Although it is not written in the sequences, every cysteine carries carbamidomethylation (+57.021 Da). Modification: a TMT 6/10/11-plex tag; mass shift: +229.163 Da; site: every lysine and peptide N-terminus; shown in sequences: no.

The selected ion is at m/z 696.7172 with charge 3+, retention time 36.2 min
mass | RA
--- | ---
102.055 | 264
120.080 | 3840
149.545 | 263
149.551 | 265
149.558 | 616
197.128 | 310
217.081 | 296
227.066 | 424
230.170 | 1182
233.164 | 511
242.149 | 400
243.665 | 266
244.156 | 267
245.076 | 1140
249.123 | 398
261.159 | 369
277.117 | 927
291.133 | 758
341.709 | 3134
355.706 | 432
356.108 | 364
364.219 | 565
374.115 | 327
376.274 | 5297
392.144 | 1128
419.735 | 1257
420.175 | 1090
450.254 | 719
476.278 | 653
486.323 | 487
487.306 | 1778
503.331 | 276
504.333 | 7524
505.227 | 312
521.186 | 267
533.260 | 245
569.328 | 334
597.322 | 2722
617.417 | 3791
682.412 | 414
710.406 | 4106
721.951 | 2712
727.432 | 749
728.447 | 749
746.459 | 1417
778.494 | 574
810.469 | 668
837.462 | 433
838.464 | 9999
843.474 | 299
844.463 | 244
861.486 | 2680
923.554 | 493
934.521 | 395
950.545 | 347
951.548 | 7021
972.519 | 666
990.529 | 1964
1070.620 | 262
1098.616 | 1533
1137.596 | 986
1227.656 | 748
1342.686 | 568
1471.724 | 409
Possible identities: unassigned
Neutral mass: 2087.130 Da

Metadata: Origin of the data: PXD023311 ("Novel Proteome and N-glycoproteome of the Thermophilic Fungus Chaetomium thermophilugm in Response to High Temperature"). Sample species: Thermochaetoides thermophila. Experimental condition: strain: CGMCC 3.17990; material: mycelium; medium: CCM medium; time: 3 days growth; temperature: 30, 50 and 55 °C mixed in one TMT set; fraction: 6. Proteolytic enzyme: trypsin. How were the spectra acquired? On Q Exactive Plus, using HCD.